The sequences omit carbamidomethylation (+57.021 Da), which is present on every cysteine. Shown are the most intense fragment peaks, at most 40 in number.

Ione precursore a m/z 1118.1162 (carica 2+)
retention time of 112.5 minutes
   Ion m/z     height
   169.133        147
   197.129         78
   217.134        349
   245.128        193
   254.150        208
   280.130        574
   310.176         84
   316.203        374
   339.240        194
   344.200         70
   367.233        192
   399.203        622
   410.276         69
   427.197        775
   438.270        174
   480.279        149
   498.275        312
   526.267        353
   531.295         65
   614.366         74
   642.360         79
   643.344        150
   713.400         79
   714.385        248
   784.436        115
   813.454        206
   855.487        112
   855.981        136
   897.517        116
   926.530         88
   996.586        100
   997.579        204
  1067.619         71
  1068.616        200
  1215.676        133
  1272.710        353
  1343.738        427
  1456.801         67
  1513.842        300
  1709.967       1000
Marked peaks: 1709.97 = y(17) | 427.20 = b(4) | 399.20 = a(4) | 280.13 = b(3) | 1343.74 = y(13) | 526.27 = b(5) | 1272.71 = y(12) | 217.13 = PF-CO internal | 498.28 = a(5) | 1513.84 = y(15) | 714.39 = y(6) | 254.15 = PVG internal | 813.45 = y(7) | 997.58 = y(9) | 1068.62 = y(10) | 245.13 = PF internal | 367.23 = PVGI internal | 438.27 = PVGIA internal | 643.34 = y(5) | 480.28 = y(4) | 169.13 = VP-CO internal | 1215.68 = y(11) | 855.49 = y(17)++ | 926.53 = y(8) | 310.18 = y(2) | 197.13 = VP internal | 344.20 = PFV internal | 1456.80 = y(14)
Ranking:
  [Glu->pyro-Glu]-EAPFVPVGIAGFAAIVAYGLYK (prob. 0.75)
Precursor neutral mass: 2234.218 Da

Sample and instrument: This one is from Homo sapiens. The sample: material: anti-Flag immunoprecipitate from whole-cell lysate; extract: Flag affinity pull-down, SDS-PAGE gel bands. Cleavage enzyme: trypsin. Spectra were recorded on Q Exactive HF using HCD fragmentation.